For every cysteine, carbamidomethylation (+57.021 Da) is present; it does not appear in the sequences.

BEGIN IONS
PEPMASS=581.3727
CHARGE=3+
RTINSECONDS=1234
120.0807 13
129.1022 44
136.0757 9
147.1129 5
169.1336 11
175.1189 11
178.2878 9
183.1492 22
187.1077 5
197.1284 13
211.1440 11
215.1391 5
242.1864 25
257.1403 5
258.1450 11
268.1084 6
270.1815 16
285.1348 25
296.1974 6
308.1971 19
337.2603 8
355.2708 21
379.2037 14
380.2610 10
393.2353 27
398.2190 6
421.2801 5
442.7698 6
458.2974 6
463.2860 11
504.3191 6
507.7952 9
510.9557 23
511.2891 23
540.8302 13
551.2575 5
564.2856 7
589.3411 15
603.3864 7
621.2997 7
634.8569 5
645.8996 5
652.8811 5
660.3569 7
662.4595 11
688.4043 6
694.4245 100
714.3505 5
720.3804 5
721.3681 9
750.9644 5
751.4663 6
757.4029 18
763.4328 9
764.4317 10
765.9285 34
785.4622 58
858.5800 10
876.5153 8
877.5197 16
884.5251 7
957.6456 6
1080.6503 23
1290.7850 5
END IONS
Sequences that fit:
  LKLPPIPVVPVSAQKR	99%
Theoretical neutral mass: 1741.0978 Da | Error: -0.9 ppm | Share of listed intensity explained: 58% | Bonds covered: 10 of 15 | Taxon: Mus musculus | Neutral mass: 1741.096 Da | Residues the ladder does not order: L1-K2, P5-I6, S12-K15
Annotation:
* 169.1336 = b(3)-18^2+
* 175.1189 = y(1)
* 183.1492 = int(LP-28)
* 187.1077 = int(VS)
* 197.1284 = int(PV)
* 211.1440 = int(LP)
* 242.1864 = b(2)
* 258.1450 = int(VSA)
* 296.1974 = int(PVV)
* 308.1971 = int(LPP)
* 337.2603 = b(3)-18
* 355.2708 = b(3)
* 380.2610 = b(7)^2+
* 393.2353 = y(7)^2+
* 421.2801 = b(8)-17^2+
* 442.7698 = y(8)^2+
* 463.2860 = y(13)^3+
* 504.3191 = int(PPIPV)
* 540.8302 = y(10)^2+
* 589.3411 = y(5)
* 603.3864 = int(PPIPVV)
* 645.8996 = y(12)^2+
* 662.4595 = b(6)
* 688.4043 = y(6)
* 694.4245 = y(13)^2+
* 750.9644 = y(14)^2+
* 751.4663 = y(14)^2+ iso1
* 785.4622 = y(7)
* 858.5800 = b(8)
* 884.5251 = y(8)
* 957.6456 = b(9)
* 1080.6503 = y(10)
* 1290.7850 = y(12)

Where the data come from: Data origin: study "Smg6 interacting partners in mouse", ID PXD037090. The sample analysed here came from Mus musculus. Conditions of this sample: material: chromatoid body from testis; genotype: control (Smg6 floxed, Ngn3-Cre negative); extract: DDX4 immunoprecipitation (chromatoid body isolation). The digestion used trypsin. Instrument: LTQ Orbitrap Elite (fragmentation by HCD).